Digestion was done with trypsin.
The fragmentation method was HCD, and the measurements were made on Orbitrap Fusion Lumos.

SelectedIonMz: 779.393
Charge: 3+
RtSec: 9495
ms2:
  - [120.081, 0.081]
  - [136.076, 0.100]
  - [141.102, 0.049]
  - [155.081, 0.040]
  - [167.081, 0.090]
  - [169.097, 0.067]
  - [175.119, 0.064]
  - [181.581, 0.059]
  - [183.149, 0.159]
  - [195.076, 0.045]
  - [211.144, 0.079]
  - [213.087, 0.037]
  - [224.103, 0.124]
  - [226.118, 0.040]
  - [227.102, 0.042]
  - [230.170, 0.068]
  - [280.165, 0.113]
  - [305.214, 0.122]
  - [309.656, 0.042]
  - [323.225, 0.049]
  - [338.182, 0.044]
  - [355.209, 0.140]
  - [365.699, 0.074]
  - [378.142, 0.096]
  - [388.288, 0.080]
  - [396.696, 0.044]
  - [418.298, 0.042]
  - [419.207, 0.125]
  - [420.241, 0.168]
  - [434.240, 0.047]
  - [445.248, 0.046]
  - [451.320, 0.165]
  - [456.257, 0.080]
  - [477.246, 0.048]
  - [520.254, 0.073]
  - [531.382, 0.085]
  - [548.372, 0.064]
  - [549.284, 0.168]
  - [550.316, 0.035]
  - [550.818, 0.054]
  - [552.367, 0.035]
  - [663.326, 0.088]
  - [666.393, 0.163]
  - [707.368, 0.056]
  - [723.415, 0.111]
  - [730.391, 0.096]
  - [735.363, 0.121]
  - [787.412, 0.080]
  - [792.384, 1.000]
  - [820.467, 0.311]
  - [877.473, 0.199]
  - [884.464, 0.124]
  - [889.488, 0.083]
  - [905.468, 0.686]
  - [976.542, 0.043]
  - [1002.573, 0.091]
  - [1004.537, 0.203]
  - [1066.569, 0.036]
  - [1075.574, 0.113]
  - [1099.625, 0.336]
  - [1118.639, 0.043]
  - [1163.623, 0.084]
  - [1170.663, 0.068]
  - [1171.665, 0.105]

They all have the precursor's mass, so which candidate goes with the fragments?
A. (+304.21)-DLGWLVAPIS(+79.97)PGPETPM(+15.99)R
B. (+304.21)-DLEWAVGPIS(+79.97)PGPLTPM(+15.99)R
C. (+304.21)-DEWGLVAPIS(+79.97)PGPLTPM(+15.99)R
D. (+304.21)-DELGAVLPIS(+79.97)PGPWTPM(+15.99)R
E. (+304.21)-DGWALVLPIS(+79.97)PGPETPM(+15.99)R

The peptide is (+304.21)-DEWGLVAPIS(+79.97)PGPLTPM(+15.99)R (C). Counting the matched b and y ions gives 4 for A, 9 for B, 14 for C, 8 for D and 4 for E.

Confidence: 0.99
Peak identities: internal AP-CO 141.10, internal PG 155.08, internal AP 169.10, y1 175.12, internal PI-CO 183.15, internal PI 211.14, tag ion 305.21, y3-CH4SO 355.21, y6++ 365.70, internal PIS(+79.97) 378.14, y3 419.21, b1 420.24, y4-CH4SO 456.26, y9-H3PO4++ 477.25, y4 520.25, b2 549.28, y6-CH4SO 666.39, a3 707.37, y7-CH4SO 723.42, y6 730.39, b3 735.36, y7 787.41, b4 792.38, y8-CH4SO 820.47, a5 877.47, y8 884.46, b5 905.47, a6 976.54, b6 1004.54, y10-H3PO4 1066.57, b7 1075.57, y11-H3PO4 1163.62